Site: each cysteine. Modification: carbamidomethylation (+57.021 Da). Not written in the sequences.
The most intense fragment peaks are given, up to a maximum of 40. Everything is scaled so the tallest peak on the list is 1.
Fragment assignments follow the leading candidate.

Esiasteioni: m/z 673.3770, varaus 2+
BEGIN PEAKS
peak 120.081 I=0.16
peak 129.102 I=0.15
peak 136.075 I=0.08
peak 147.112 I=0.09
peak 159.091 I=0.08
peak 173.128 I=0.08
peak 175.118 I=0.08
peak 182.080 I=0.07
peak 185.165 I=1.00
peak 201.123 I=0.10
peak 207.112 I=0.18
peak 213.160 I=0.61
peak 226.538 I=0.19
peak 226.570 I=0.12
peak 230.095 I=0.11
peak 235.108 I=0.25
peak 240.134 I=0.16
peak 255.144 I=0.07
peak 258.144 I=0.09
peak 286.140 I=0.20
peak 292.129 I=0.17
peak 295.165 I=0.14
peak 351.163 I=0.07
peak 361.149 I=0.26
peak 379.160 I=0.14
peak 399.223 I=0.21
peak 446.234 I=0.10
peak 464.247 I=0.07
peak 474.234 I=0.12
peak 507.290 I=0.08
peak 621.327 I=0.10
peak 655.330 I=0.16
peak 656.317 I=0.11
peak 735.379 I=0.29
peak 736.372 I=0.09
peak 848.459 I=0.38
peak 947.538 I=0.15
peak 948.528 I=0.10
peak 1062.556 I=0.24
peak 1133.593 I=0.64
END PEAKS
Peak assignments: 147.112: y1; 507.290: y5; 621.327: y6; 735.379: y7; 848.459: y8; 947.538: y9; 1062.556: y10; 1133.593: y11; 213.160: b2; 399.223: b4; 129.102: y1-H2O; 185.165: a2; 286.140: internal VAD; 120.081: Imm-F
Putative IDs:
  IVADVLNNGGFVK: 99%
Formula: C61H100N16O18
Precursor mass error: -0.5 ppm
Explained intensity: 57%
Backbone bonds with an ion: 8 of 12
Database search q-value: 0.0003
Residues whose order the peaks leave open: I1-V2, G9-V12

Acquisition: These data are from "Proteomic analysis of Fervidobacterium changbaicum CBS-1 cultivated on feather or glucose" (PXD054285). Derived from Fervidobacterium changbaicum. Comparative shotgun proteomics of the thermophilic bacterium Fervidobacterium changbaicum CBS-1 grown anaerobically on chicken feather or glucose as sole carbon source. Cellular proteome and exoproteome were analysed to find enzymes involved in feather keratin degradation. Experimental condition: strain: CBS-1; genome: CP026721. Proteins were proteolysed with trypsin. Acquired on Orbitrap Exploris 480.